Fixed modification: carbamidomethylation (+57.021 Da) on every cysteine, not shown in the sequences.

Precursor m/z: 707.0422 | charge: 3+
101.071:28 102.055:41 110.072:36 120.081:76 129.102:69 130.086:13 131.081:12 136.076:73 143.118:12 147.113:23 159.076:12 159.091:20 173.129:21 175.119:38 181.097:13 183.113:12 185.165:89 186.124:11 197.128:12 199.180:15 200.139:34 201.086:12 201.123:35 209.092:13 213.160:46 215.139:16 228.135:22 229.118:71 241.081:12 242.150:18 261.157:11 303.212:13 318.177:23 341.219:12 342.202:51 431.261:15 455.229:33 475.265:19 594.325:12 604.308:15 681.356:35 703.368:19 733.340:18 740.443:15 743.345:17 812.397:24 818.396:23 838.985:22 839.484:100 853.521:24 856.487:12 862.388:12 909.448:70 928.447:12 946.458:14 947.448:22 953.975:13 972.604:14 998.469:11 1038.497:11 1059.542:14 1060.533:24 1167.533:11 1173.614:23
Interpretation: AKVVNVEIVEEPMSYIGGGK [confident]
PTMs: none
Elemental formula: C94H155N23O30S
Theoretical neutral mass: 2118.1031 Da
Share of listed intensity explained: 38%
Cleavages seen: 12 of 19
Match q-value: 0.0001
Assignments:
101.071 28 none
102.055 41 immonium E
110.072 36 none
120.081 76 none
129.102 69 y(1)-H2O
130.086 13 y(1)-NH3
131.081 12 y(3)(2+)
136.076 73 immonium Y
143.118 12 none
147.113 23 y(1)
159.076 12 none
159.091 20 none
173.129 21 none
175.119 38 none
181.097 13 none
183.113 12 b(2)-NH3
185.165 89 none
186.124 11 y(2)-H2O
197.128 12 none
199.180 15 none
200.139 34 b(2)
201.086 12 none
201.123 35 none
209.092 13 none
213.160 46 none
215.139 16 none
228.135 22 int IGG
229.118 71 none
241.081 12 none
242.150 18 none
261.157 11 y(3)
303.212 13 none
318.177 23 y(4)
341.219 12 none
342.202 51 int VEI
431.261 15 y(5)
455.229 33 y(9)(2+)
475.265 19 none
594.325 12 y(6)
604.308 15 none
681.356 35 y(7)
703.368 19 none
733.340 18 none
740.443 15 none
743.345 17 none
812.397 24 y(8)
818.396 23 none
838.985 22 none
839.484 100 none
853.521 24 b(8)
856.487 12 none
862.388 12 none
909.448 70 y(9)
928.447 12 none
946.458 14 none
947.448 22 none
953.975 13 none
972.604 14 none
998.469 11 none
1038.497 11 y(10)
1059.542 14 none
1060.533 24 none
1167.533 11 y(11)
1173.614 23 none

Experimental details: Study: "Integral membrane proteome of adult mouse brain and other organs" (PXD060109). Sample: Mus musculus. Sample conditions: genotype: wild type; material: bladder; extract: integral membrane fraction (carbonate-extracted); time: adult. Digest: trypsin.